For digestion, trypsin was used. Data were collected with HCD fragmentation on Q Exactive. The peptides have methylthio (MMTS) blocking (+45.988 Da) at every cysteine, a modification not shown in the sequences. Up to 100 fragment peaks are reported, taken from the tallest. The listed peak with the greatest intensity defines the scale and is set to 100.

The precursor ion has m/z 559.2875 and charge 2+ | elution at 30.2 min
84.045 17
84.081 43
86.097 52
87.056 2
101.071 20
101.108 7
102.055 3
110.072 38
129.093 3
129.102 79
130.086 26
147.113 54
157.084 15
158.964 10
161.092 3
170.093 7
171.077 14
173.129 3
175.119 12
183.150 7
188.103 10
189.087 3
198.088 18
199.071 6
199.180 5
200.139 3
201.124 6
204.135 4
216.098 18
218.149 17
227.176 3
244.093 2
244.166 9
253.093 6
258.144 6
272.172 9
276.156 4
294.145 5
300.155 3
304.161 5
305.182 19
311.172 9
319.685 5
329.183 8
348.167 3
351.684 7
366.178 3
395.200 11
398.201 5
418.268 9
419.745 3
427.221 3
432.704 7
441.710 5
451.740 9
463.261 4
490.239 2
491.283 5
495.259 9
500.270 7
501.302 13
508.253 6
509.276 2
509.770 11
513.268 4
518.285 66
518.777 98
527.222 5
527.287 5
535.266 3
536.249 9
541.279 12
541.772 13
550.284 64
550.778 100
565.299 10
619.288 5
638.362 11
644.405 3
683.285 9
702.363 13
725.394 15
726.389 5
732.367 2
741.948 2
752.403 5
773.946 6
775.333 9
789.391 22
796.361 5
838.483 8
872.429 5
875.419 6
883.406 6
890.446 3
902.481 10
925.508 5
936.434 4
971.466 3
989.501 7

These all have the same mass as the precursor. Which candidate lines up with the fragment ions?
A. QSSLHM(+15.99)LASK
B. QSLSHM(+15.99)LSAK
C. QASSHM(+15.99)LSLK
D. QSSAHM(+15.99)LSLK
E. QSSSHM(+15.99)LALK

Option B, QSLSHM(+15.99)LSAK. Number of matched b and y ions: 12 for A, 16 for B, 4 for C, 7 for D and 8 for E.

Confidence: 99%
Peak annotations: immonium Q-NH3 = 84.045; immonium K-NH3 = 84.081; immonium L/I = 86.097; a1 = 101.071; immonium K = 101.108; immonium H = 110.072; y1-H2O = 129.102; y1-NH3 = 130.086; y1 = 147.113; a2 = 188.103; b2-H2O = 198.088; b2-NH3 = 199.071; y2-H2O = 200.139; y2-NH3 = 201.124; b2 = 216.098; y2 = 218.149; y3 = 305.182; b3-H2O = 311.172; y6-CH4SO(2+) = 319.685; b3 = 329.183; y6(2+) = 351.684; y7(2+) = 395.200; b4-H2O = 398.201; y4 = 418.268; y8-CH4SO(2+) = 419.745; b8-H2O(2+) = 441.710; y8(2+) = 451.740; y9-CH4SO(2+) = 463.261; y9(2+) = 495.259; y5-CH4SO = 501.302; p-CH4SO(2+) = 527.287; b5-H2O = 535.266; b5-NH3 = 536.249; p-H2O(2+) = 550.284; p-NH3(2+) = 550.778; y5 = 565.299; y6-CH4SO = 638.362; b6-NH3 = 683.285; y6 = 702.363; y7-CH4SO = 725.394; y7 = 789.391; b7-NH3 = 796.361; y8-CH4SO = 838.483; b8-NH3 = 883.406; y8 = 902.481; y9-CH4SO = 925.508; b9 = 971.466; y9 = 989.501